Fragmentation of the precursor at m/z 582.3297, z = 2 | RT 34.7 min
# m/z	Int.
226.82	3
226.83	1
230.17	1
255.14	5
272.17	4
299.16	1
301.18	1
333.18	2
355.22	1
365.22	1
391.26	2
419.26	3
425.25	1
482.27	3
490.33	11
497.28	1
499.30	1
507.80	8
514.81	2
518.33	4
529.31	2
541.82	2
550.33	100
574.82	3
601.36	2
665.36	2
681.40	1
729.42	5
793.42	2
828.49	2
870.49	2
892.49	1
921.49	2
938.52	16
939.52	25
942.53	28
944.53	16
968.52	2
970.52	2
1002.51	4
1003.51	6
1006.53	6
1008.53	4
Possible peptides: {"(+304.21)-NVM(+15.99)QVPR": "good"}
Modifications: a TMTpro tag on the N-terminus and oxidation on M3; Formula: C43[13C]7H87N13[15N]2O14S; Precursor mass error: -0.4 ppm; Share of listed intensity explained: 51%; Bond coverage: 5 of 6; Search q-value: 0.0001; Source protein: Large ribosomal subunit protein uL5 (rplE, Q6MJ25); Position in protein: 24-30; Precursor neutral mass: 1162.645 Da; Stretches of unproven order: P6-R7
Peak labels: 255.14: y_2-NH3+, 272.17: y_2+, 391.26: a_1+, 419.26: b_1+, 482.27: y_4-NH3+, 490.33: a_2+, 499.30: y_4+, 518.33: b_2+, 550.33: prec-CH4SO++, 601.36: b_3-CH4SO+, 665.36: b_3+, 681.40: y_6-CH4SO+, 729.42: b_4-CH4SO+, 793.42: b_4+, 828.49: b_5-CH4SO+, 892.49: b_5+

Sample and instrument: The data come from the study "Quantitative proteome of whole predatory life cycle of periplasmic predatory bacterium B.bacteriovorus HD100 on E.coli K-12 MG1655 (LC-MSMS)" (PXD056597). Sampled organism(s): Bdellovibrio bacteriovorus HD100. Conditions of this sample: strain: HD100 and K-12 MG1655; material: cell pellet; genotype: wild type; medium: Ca/HEPES buffer. Digestion enzyme: trypsin. The data come from Orbitrap Fusion Lumos.